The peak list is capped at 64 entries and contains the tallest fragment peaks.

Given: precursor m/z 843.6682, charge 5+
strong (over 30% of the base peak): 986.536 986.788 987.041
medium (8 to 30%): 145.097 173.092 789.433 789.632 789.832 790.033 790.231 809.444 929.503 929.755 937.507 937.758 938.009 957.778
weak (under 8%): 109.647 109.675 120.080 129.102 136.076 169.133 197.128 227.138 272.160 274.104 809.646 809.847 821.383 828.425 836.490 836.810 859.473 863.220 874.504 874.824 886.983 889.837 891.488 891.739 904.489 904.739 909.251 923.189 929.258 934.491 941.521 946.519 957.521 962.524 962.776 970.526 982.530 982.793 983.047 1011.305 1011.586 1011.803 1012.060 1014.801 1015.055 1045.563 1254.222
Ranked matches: {"TAVPVNALYLPGRKPAVTRELLSPAYLLEFLEKEMER": 0.60}
Observed mass: 4213.305 Da
Fragment annotation: {"821.383": "y6", "789.433": "y19^3+", "173.092": "b2", "272.160": "b3", "929.503": "b9", "874.504": "b17^2+", "145.097": "a2", "120.080": "immonium F", "136.076": "immonium Y"}

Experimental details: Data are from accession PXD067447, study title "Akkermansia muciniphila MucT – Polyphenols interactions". The biological material was derived from Akkermansia muciniphila ATCC BAA-835. Experimental condition: strain: MucT (ATCC BAA-835); material: cells; medium: basal medium; treatment: vehicle control; time: 21 h. Protein digestion was performed with trypsin. MS/MS on Orbitrap Exploris 480, fragmentation by HCD.